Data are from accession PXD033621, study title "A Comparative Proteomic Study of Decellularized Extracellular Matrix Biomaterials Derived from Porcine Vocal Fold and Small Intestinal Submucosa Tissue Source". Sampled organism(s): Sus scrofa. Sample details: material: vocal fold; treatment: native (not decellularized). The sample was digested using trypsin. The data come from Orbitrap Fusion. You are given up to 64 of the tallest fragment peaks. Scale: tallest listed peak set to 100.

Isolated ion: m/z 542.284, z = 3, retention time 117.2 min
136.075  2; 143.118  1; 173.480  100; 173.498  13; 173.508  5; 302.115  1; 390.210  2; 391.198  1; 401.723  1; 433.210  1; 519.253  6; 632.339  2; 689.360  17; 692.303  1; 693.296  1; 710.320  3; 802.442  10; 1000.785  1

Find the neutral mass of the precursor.
M = (m/z − 1.00728) × 3 = 1623.830 Da.

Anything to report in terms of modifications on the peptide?
No, nothing to report.

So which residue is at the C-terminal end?
Arginine, symbol R.

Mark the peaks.
m/z 136.08: imm(Y)
m/z 302.12: b3-H2O+
m/z 390.21: y3+
m/z 391.20: int(INY)
m/z 401.72: y7++
m/z 433.21: b4+
m/z 519.25: y4+
m/z 632.34: y5+
m/z 689.36: y6+
m/z 692.30: b6-H2O+
m/z 693.30: b6-NH3+
m/z 710.32: b6+
m/z 802.44: y7+

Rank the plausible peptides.
  STMINYLLGLENTR [0.99]